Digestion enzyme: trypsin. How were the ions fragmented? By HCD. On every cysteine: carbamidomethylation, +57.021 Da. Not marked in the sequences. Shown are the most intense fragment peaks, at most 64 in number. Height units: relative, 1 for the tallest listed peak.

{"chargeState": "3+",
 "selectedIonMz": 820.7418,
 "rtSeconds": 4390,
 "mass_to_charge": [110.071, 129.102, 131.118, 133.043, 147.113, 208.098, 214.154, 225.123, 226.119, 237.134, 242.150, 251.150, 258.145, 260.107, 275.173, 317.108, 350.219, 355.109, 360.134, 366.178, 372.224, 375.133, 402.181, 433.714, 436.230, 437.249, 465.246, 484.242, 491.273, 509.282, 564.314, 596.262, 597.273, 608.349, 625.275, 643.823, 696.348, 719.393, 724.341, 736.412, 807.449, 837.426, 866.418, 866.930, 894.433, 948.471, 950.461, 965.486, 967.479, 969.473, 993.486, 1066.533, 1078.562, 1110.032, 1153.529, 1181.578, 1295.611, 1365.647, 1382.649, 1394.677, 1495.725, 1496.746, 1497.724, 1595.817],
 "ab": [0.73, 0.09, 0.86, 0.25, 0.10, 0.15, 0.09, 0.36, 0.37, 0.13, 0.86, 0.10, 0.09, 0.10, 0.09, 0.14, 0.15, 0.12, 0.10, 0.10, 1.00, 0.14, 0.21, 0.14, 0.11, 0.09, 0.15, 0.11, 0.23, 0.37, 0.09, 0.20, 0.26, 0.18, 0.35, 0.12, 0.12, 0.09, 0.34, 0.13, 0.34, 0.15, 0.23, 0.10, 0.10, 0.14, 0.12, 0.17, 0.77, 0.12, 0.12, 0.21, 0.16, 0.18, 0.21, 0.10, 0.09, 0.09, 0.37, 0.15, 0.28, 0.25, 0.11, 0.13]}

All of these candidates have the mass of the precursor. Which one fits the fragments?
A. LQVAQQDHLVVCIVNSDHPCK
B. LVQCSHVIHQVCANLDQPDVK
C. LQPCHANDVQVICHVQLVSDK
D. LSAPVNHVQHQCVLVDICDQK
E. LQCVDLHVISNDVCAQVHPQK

Answer: E
The counts of b and y ions that match are 4 for A, 1 for B, 4 for C, 3 for D and 22 for E.

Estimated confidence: 0.99
Fragment ions: 147.11 is y1; 275.17 is y2; 372.22 is y3; 509.28 is y4; 608.35 is y5; 736.41 is y6; 807.45 is y7; 967.48 is y8; 484.24 is y8++; 1066.53 is y9; 1181.58 is y10; 1295.61 is y11; 1382.65 is y12; 1495.73 is y13; 1110.03 is y19++; 242.15 is b2; 402.18 is b3; 866.42 is b7; 433.71 is b7++; 965.49 is b8; 1078.56 is b9; 1394.68 is b12; 129.10 is y1-H2O; 258.15 is y2-NH3; 491.27 is y4-H2O; 719.39 is y6-NH3; 950.46 is y8-NH3; 225.12 is b2-NH3; 948.47 is b8-NH3; 214.15 is a2; 226.12 is internal PQ; 237.13 is internal HV; 251.15 is internal LH; 260.11 is internal CV; 317.11 is internal SND; 350.22 is internal LHV; 360.13 is internal CAQ; 366.18 is internal DLH; 375.13 is internal CVD; 436.23 is internal AQVH; 437.25 is internal HVIS; 465.25 is internal VDLH; 110.07 is Imm-H; 133.04 is Imm-C(cam)